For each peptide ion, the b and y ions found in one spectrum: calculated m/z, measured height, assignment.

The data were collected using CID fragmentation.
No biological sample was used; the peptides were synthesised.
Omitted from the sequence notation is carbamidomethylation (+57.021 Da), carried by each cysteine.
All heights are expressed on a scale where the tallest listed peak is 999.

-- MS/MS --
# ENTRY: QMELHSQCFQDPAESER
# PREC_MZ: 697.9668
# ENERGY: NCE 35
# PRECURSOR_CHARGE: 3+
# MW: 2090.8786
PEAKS
260.106,9 b2+
296.140,1 y5++
304.162,12 y2+
320.150,4 b5++
344.667,194 y6++
363.666,3 b6++
389.149,8 b3+
391.194,166 y3+
402.180,54 y7++
427.695,19 b7++
466.209,26 y8++
502.233,15 b4+
507.710,15 b8++
520.236,65 y4+
539.744,54 y9++
581.244,74 b9++
591.273,89 y5+
619.759,76 y10++
639.292,22 b5+
645.274,209 b10++
683.788,28 y11++
688.326,999 y6+
702.787,1 b11++
726.324,12 b6+
727.304,102 y12++
751.314,4 b12++
786.832,18 b13++
795.834,74 y13++
803.353,569 y7+
851.353,47 b14++
852.376,71 y14++
854.383,29 b7+
894.869,15 b15++
916.897,139 y15++
931.412,215 y8+
982.417,11 y16++
1014.413,21 b8+
1078.480,62 y9+
1161.482,16 b9+
1238.511,23 y10+
1289.540,5 b10+
1366.569,3 y11+
1404.567,18 b11+
1453.601,3 y12+

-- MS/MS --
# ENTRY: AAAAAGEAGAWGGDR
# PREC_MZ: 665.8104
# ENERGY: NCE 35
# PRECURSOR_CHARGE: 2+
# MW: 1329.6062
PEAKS
214.119,58 b3+
285.156,141 b4+
290.146,49 y2+
347.167,116 y3+
356.193,224 b5+
395.186,34 y8++
404.189,641 y4+
413.214,87 b6+
488.218,31 y10++
523.736,26 y11++
542.257,389 b7+
559.255,120 y12++
590.268,561 y5+
594.773,345 y13++
613.294,616 b8+
630.292,33 y14++
661.305,161 y6+
670.315,27 b9+
718.327,999 y7+
741.353,421 b10+
789.364,568 y8+
918.406,232 y9+
927.432,485 b11+
975.428,848 y10+
984.453,150 b12+
1041.475,52 b13+
1046.465,388 y11+
1117.502,20 y12+
1156.502,79 b14+
1188.539,29 y13+

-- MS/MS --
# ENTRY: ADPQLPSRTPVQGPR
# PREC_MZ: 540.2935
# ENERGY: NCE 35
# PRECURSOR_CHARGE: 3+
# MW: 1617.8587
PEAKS
165.100,1 y3++
175.119,40 y1+
187.071,65 b2+
229.130,3 y4++
272.172,9 y2+
278.664,3 y5++
284.124,10 b3+
327.190,30 y6++
329.193,19 y3+
377.714,3 y7++
412.183,35 b4+
433.230,41 b8++
455.764,14 y8++
457.252,23 y4+
483.754,110 b9++
525.267,510 b5+
547.807,951 y10++
556.320,13 y5+
581.814,19 b11++
604.349,127 y11++
622.320,19 b6+
645.844,23 b12++
653.373,124 y6+
668.378,61 y12++
674.354,23 b13++
709.352,88 b7+
716.905,999 y13++
754.421,29 y7+
774.418,3 y14++
865.453,5 b8+
910.522,7 y8+
966.500,9 b9+

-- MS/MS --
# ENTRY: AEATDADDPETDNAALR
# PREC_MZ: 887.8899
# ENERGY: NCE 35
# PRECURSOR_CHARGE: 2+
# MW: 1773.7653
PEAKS
272.124,8 b3+
288.203,27 y2+
359.240,41 y3+
373.172,21 b4+
430.277,28 y4+
445.222,1 y8++
488.199,42 b5+
493.749,6 y9++
544.320,86 y5+
551.262,2 y10++
559.236,51 b6+
608.776,2 y11++
644.294,9 y12++
659.347,92 y6+
674.263,102 b7+
701.808,9 y13++
752.332,97 y14++
760.395,109 y7+
787.850,131 y15++
789.290,418 b8+
852.371,13 y16++
986.490,999 y9+
1015.385,53 b10+
1101.517,317 y10+
1116.433,37 b11+
1216.544,294 y11+
1231.460,52 b12+
1287.581,168 y12+
1345.503,19 b13+
1402.608,142 y13+
1416.540,44 b14+
1487.577,30 b15+
1503.656,22 y14+
1574.693,10 y15+
1600.661,67 b16+
1703.735,1 y16+

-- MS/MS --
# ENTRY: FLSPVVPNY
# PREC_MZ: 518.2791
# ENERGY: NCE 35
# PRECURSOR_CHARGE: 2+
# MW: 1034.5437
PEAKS
182.081,147 y1+
261.160,21 b2+
296.124,16 y2+
348.192,36 b3+
393.177,794 y3+
445.245,8 b4+
492.245,70 y4+
544.313,68 b5+
591.314,11 y5+
643.381,999 b6+
688.366,45 y6+
740.434,45 b7+
775.398,42 y7+
854.477,215 b8+
888.483,1 y8+

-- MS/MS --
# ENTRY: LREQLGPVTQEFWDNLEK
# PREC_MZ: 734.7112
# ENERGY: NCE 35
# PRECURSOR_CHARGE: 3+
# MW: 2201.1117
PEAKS
252.145,26 y4++
264.150,3 b4++
270.192,26 b2+
276.155,72 y2+
320.692,13 b5++
349.203,29 b6++
389.239,64 y3+
397.730,73 b7++
399.235,33 b3+
402.698,61 y6++
447.264,111 b8++
476.232,132 y7++
497.788,145 b9++
503.282,186 y4+
527.294,104 b4+
561.817,182 b10++
604.783,178 y9++
618.309,622 y5+
626.338,736 b11++
640.378,413 b5+
655.307,460 y10++
697.399,513 b6+
699.872,891 b12++
704.841,114 y11++
753.367,290 y12++
781.878,335 y13++
792.912,537 b13++
804.389,922 y6+
838.420,178 y14++
850.426,404 b14++
893.520,672 b8+
902.449,119 y15++
907.447,188 b15++
951.457,999 y7+
963.989,471 b16++
966.971,82 y16++
994.568,226 b9+
1028.510,719 b17++
1080.500,457 y8+
1122.627,82 b10+
1208.558,169 y9+
1251.669,62 b11+
1309.606,154 y10+
1398.738,15 b12+
1408.674,11 y11+
1562.749,5 y13+
1584.817,1 b13+

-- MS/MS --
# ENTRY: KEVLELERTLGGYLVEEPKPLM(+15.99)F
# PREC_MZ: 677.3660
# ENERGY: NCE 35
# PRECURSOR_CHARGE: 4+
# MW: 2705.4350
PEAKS
258.145,2 b2+
300.174,1 b5++
313.122,39 y2+
326.180,1 y5++
333.194,1 b8+++
356.716,5 b6++
357.213,4 b3+
374.707,78 y6++
404.571,1 b10+++
421.237,38 b7++
423.578,4 b11+++
426.206,2 y3+
439.228,7 y7++
442.586,4 b12+++
496.940,10 b13+++
499.287,8 b8++
503.749,30 y8++
523.258,52 y4+
534.635,87 b14+++
549.811,7 b9++
553.284,27 y9++
599.340,14 b5+
606.353,49 b10++
609.826,19 y10++
622.666,9 y16+++
634.864,34 b11++
651.353,16 y5+
663.375,47 b12++
665.680,4 y17+++
691.357,6 y11++
703.375,3 y18+++
712.424,57 b6+
744.906,361 b13++
746.389,81 y19+++
748.379,370 y13++
748.406,370 y6+
784.084,3 y20+++
801.448,999 b14++
817.106,3 y21+++
841.467,122 b7+
850.983,907 b15++
855.445,8 y15++
860.121,15 y22+++
877.449,78 y7+
915.504,439 b16++
933.495,23 y16++
980.025,485 b17++
997.568,1 b8+
1006.491,116 y8+
1028.552,12 b18++
1054.558,9 y18++
1092.599,12 b19++
1098.615,1 b9+
1105.560,14 y9+
1197.668,3 b21++
1211.699,2 b10+
1218.644,1 y10+
1268.721,1 b11+
1271.185,1 b22++
1289.677,1 y22++
1325.742,1 b12+
1488.806,2 b13+
1495.750,1 y13+
1601.890,1 b14+
1709.882,1 y15+

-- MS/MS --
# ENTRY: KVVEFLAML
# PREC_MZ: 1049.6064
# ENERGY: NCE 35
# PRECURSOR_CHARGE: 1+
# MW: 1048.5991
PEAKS
327.239,5 b3+
334.180,1 y3+
447.264,8 y4+
456.282,17 b4+
594.332,5 y5+
603.350,54 b5+
716.434,189 b6+
723.375,7 y6+
787.471,443 b7+
822.443,6 y7+
918.512,999 b8+
921.511,6 y8+

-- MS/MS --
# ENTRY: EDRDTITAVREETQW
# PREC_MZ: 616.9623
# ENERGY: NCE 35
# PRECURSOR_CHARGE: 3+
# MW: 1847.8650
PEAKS
201.093,1 b3++
205.097,55 y1+
245.077,1 b2+
309.130,1 b5++
333.156,14 y2+
365.672,1 b6++
401.178,1 b3+
416.196,6 b7++
424.698,1 y6++
434.203,36 y3+
451.714,8 b8++
474.233,2 y7++
501.249,10 b9++
509.751,3 y8++
516.205,4 b4+
560.275,12 y9++
563.246,7 y4+
579.299,55 b10++
617.253,1 b5+
643.820,11 b11++
667.341,3 y11++
692.289,12 y5+
708.342,139 b12++
730.337,12 b6+
758.866,130 b13++
822.895,999 b14++
831.384,7 b7+
848.390,10 y6+
860.418,5 y14++
902.421,4 b8+
947.458,5 y7+
1001.490,2 b9+
1018.495,4 y8+
1119.543,2 y9+

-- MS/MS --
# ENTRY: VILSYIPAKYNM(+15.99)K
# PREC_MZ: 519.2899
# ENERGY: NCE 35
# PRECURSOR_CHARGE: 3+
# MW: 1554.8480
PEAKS
147.113,1 y1+
147.578,1 y2++
204.599,1 y3++
213.160,72 b2+
286.131,1 y4++
294.148,1 y2+
326.244,13 b3+
350.178,1 y5++
408.191,1 y3+
413.276,5 b4+
434.223,5 y7++
490.765,8 y8++
493.308,2 b9++
571.254,2 y4+
572.297,23 y9++
574.839,1 b10++
576.339,2 b5+
615.813,59 y10++
672.355,999 y11++
689.423,2 b6+
699.349,1 y5+
705.378,2 b12++
728.897,20 y12++
770.387,1 y6+
786.476,1 b7+
857.513,1 b8+
867.439,2 y7+
980.523,1 y8+
985.608,1 b9+

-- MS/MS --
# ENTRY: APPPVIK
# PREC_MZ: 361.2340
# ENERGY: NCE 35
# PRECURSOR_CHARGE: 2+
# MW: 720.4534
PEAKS
147.113,19 y1+
169.097,254 b2+
260.197,4 y2+
266.150,21 b3+
277.189,107 y5++
325.715,267 y6++
363.203,1 b4+
456.318,24 y4+
462.271,22 b5+
553.371,999 y5+
575.355,15 b6+
650.424,17 y6+

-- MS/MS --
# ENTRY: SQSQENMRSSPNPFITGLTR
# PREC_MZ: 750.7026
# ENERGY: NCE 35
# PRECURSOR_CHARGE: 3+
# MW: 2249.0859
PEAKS
216.098,24 b2+
274.164,2 y5++
276.167,12 y2+
303.130,12 b3+
389.251,20 y3+
431.188,19 b4+
446.272,113 y4+
452.766,182 y8++
481.211,8 b8++
509.788,10 y9++
547.320,258 y5+
558.314,509 y10++
560.231,50 b5+
568.243,92 b10++
601.830,57 y11++
616.770,28 b11++
645.346,29 y12++
660.404,202 y6+
673.791,191 b12++
674.274,159 b6+
722.318,72 b13++
723.397,130 y13++
788.917,85 y14++
805.315,21 b7+
807.472,56 y7+
845.938,188 y15++
852.394,131 b15++
904.525,464 y8+
910.460,238 y16++
961.416,37 b8+
987.971,36 b18++
1018.568,999 y9+
1038.494,5 b19++
1048.448,16 b9+
1115.621,146 y10+
1135.480,261 b10+
1202.653,3 y11+
1232.532,2 b11+
1289.685,13 y12+
1346.575,48 b12+

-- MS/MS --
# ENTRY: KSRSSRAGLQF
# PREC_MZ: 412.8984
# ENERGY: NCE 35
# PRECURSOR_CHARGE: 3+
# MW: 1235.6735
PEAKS
166.086,162 y1+
216.134,1 b2+
230.137,1 b4++
294.145,5 y2+
372.235,2 b3+
407.229,1 y3+
415.733,1 b8++
433.230,1 y8++
459.267,2 b4+
464.250,167 y4+
472.275,157 b9++
536.305,999 b10++
546.299,68 b5+
554.797,93 y10++
691.389,1 y6+
702.401,1 b6+
778.421,1 y7+
830.459,1 b8+
865.453,1 y8+
943.543,1 b9+

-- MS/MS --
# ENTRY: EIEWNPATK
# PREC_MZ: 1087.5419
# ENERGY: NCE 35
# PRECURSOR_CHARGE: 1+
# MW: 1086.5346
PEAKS
319.198,4 y3+
372.177,13 b3+
416.250,999 y4+
530.293,265 y5+
558.256,25 b4+
672.299,130 b5+
716.373,494 y6+
769.352,13 b6+
840.389,95 b7+
845.415,210 y7+
941.436,135 b8+
958.499,110 y8+